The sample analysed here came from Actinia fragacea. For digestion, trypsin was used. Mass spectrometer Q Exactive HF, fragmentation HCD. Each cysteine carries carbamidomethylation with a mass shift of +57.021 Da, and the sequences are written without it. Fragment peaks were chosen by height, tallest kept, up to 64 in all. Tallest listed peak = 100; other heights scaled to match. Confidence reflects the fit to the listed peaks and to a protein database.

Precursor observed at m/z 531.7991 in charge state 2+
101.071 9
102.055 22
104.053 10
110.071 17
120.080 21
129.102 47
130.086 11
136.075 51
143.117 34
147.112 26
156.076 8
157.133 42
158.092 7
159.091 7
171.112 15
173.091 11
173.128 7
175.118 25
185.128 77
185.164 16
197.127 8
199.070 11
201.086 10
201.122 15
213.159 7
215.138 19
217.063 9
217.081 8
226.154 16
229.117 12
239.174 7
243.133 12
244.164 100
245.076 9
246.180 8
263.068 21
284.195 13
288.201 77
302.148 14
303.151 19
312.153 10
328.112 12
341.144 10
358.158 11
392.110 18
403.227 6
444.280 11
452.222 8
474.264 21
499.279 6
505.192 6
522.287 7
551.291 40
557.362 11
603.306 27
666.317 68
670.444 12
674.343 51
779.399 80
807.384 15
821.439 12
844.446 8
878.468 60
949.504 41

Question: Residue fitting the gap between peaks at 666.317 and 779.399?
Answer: The step is 113.082; leucine or isoleucine (L/I) has residue mass 113.084 and matches it.

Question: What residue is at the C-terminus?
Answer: R, that is, arginine.

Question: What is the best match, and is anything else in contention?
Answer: IAVLDVNYR
Posterior probability: 99%

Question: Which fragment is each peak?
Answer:
* 136.08 = imm. Y
* 157.13 = a2
* 158.09 = y1-NH3
* 175.12 = y1
* 185.13 = b2
* 284.20 = b3
* 452.22 = y3
* 551.29 = y4
* 666.32 = y5
* 779.40 = y6
* 878.47 = y7
* 949.50 = y8

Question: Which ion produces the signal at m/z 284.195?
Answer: m/z 284.195, ion b3, the first 3 residues (IAV), charge 1+.

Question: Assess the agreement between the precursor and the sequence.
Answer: Calculation gives m/z 531.8007, hence an error of -3.1 ppm.

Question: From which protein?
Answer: Uncharacterized protein LOC116297910 (LOC116297910, A0A6P8I3Q6, Actinia tenebrosa), residues 443 to 451.

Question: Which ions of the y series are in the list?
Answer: y1, y3, y4, y5, y6, y7 and y8.